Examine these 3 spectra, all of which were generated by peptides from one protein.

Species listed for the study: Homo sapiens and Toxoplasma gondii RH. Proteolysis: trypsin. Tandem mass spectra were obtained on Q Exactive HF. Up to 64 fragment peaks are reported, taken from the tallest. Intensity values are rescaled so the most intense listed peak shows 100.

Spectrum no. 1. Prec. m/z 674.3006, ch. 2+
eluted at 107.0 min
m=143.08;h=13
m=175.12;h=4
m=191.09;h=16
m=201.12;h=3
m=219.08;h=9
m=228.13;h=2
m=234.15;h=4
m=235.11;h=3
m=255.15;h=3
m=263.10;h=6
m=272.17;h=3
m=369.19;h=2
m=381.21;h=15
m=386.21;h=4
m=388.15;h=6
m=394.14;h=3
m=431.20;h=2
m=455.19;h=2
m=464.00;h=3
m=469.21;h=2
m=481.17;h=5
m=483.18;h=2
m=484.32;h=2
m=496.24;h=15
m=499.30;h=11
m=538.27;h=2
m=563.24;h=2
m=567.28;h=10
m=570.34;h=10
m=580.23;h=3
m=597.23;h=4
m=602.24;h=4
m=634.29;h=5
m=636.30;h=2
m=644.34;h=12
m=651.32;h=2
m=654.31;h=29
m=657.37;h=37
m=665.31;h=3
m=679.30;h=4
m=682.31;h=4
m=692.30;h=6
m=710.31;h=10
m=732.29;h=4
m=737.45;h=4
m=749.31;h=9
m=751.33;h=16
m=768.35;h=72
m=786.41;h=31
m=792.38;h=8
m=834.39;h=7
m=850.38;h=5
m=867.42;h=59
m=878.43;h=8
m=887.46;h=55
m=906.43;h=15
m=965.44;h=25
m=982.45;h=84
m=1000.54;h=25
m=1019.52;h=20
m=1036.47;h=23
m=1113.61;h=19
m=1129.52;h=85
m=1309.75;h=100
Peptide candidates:
- SMFDVNSADFSK: confident
Marked peaks:
234.15  y2
381.21  y3
496.24  y4
567.28  y5
654.31  y6
768.35  y7
867.42  y8
982.45  y9
1129.52  y10
219.08  b2
481.17  b4
636.30  y6-H2O
751.33  y7-NH3
191.09  a2
235.11  internal-FS
263.10  internal-FD
388.15  internal-NSAD
394.14  internal-MFD

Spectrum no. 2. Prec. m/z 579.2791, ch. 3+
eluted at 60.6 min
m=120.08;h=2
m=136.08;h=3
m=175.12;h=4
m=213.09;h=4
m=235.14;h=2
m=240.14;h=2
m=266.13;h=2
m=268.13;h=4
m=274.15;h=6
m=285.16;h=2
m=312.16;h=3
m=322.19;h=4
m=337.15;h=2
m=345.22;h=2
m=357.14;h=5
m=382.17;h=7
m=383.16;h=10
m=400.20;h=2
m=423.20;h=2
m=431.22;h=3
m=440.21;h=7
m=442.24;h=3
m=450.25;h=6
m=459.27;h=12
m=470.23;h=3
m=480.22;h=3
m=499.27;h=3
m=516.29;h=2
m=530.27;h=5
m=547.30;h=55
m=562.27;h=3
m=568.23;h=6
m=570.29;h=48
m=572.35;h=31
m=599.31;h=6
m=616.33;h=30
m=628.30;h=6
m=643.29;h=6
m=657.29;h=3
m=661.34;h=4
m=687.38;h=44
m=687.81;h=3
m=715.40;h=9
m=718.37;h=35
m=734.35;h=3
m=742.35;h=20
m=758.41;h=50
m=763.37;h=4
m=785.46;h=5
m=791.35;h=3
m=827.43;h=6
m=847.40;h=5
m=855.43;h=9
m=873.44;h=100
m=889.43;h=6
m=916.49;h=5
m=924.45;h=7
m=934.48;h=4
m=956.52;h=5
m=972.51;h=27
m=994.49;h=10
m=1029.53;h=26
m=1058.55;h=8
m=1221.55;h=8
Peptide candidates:
- VYVHQDFEGNPQFR: confident
Marked peaks:
175.12  y1
322.19  y2
450.25  y3
547.30  y4
274.15  y4++
661.34  y5
718.37  y6
847.40  y7
994.49  y8
687.81  y11++
499.27  b4
742.35  b6
889.43  b7
530.27  y4-NH3
235.14  a2
400.20  internal-YVH
480.22  internal-VHQD
120.08  imm F
136.08  imm Y

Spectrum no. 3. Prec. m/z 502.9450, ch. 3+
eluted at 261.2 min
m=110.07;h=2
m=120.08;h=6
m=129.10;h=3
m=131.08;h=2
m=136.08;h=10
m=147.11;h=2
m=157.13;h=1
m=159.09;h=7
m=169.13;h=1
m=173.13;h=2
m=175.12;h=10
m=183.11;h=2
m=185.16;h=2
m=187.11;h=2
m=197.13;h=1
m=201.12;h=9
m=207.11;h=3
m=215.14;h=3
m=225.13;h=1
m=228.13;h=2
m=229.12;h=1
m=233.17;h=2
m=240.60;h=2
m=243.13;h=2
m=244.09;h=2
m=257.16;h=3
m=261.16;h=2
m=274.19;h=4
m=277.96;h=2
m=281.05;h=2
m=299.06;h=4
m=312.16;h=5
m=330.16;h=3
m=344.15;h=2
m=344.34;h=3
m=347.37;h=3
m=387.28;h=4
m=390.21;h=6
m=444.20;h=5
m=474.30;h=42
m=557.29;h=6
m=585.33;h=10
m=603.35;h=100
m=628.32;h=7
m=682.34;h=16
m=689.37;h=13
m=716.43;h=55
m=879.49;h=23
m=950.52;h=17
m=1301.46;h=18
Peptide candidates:
- SAELGVAYIESLVR: confident
Marked peaks:
175.12  y1
274.19  y2
387.28  y3
474.30  y4
603.35  y5
716.43  y6
879.49  y7
950.52  y8
557.29  b6
628.32  b7
257.16  y2-NH3
585.33  y5-H2O
131.08  a2
173.13  internal-SL-CO
183.11  internal-SL-H2O
201.12  internal-SL
215.14  internal-EL-CO
225.13  internal-EL-H2O
228.13  internal-GVA
243.13  internal-EL
312.16  internal-IES-H2O
330.16  internal-IES
136.08  imm Y

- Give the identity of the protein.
  Serine protease inhibitor, putative (BN1205_005670, B6KGP8, Toxoplasma gondii).

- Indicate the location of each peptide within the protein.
  VYVHQDFEGNPQFR (110-123), SAELGVAYIESLVR (274-287), SMFDVNSADFSK (333-344).

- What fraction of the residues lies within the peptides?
  Coverage = 40/432 residues = 9%.